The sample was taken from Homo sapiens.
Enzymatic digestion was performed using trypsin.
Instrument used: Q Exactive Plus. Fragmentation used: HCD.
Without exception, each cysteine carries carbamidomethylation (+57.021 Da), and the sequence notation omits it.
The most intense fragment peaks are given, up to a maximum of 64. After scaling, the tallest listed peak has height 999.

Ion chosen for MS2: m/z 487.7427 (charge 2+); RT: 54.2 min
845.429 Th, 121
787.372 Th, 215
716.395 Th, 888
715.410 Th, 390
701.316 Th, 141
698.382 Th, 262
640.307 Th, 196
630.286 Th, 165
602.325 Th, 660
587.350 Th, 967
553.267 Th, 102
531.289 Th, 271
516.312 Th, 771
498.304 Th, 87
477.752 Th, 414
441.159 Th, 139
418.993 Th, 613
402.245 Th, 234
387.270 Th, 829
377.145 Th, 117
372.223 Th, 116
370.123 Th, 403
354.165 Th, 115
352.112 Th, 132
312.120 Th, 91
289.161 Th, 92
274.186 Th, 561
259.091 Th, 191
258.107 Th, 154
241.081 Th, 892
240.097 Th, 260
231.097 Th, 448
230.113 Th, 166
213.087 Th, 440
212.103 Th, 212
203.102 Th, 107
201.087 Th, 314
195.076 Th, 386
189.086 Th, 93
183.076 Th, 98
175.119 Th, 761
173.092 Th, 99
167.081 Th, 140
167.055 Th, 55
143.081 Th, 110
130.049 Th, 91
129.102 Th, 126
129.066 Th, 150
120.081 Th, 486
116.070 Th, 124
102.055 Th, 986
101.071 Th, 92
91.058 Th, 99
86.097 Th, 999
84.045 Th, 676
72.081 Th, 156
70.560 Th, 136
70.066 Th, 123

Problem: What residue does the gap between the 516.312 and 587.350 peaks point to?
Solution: The gap equals 71.038 and corresponds to alanine (A), which has a residue mass of 71.037.

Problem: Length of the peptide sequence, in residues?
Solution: It has 8 residues.

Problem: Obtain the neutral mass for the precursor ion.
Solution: 973.471 Da = 2 × (m/z − 1.00728).

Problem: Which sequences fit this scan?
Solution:
1. EEEAELVR: high, 99%

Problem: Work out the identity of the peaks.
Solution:
mz,ion
175.119,y1
274.186,y2
387.270,y3
516.312,y4
587.350,y5
716.395,y6
845.429,y7
259.091,b2
498.304,y4-H2O
698.382,y6-H2O
241.081,b2-H2O
370.123,b3-H2O
441.159,b4-H2O
102.055,a1
231.097,a2
173.092,EA-CO internal
183.076,EA-H2O internal
201.087,EA internal
72.081,imm V
84.045,imm E-H2O
86.097,imm L/I

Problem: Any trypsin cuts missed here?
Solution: No site was missed.

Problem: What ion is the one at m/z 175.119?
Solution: At m/z 175.119: y1, corresponding to the last residue (R), charge 1+.

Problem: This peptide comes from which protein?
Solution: Alpha-ketoglutarate-dependent dioxygenase alkB homolog 4 (ALKBH4, Q9NXW9), residues 83 to 90.